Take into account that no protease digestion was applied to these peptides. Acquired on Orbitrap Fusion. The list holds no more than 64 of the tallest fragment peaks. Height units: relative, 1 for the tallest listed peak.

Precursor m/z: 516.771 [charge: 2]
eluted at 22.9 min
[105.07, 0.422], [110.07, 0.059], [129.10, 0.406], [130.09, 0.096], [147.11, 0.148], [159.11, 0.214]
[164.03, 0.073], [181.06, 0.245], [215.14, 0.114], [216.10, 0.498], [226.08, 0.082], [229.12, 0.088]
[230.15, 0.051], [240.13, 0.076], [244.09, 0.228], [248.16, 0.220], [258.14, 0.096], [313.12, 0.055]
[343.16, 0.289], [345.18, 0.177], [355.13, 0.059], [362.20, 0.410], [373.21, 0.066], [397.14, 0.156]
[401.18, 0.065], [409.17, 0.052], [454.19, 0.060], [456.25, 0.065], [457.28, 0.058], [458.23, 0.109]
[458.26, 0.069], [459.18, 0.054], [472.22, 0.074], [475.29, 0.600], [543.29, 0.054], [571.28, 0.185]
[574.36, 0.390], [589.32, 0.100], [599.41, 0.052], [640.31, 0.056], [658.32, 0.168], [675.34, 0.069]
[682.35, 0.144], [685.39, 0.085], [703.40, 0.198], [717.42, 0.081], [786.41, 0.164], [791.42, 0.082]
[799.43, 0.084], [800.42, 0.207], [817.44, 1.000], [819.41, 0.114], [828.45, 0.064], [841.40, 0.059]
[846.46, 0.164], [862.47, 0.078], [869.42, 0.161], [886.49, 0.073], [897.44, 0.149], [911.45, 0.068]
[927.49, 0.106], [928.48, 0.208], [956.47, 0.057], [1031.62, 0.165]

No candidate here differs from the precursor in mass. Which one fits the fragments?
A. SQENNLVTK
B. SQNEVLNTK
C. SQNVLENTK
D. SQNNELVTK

Choice B, SQNEVLNTK. Match counts for b and y ions: 6 for A, 9 for B, 6 for C and 5 for D.

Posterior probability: 99%
Peaks accounted for:
ion	m/z
y1	147.11
y2	248.16
y3	362.20
y4	475.29
y5	574.36
y6	703.40
y7	817.44
b2	216.10
b4	459.18
y1-18	129.10
y1-17	130.09
y2-18	230.15
y3-17	345.18
y4-18	457.28
y4-17	458.26
y6-18	685.39
y7-18	799.43
y7-17	800.42
y8-18	927.49
y8-17	928.48
b3-17	313.12
int(NE-18)	226.08
int(EV)	229.12
int(NE)	244.09
int(NEV)	343.16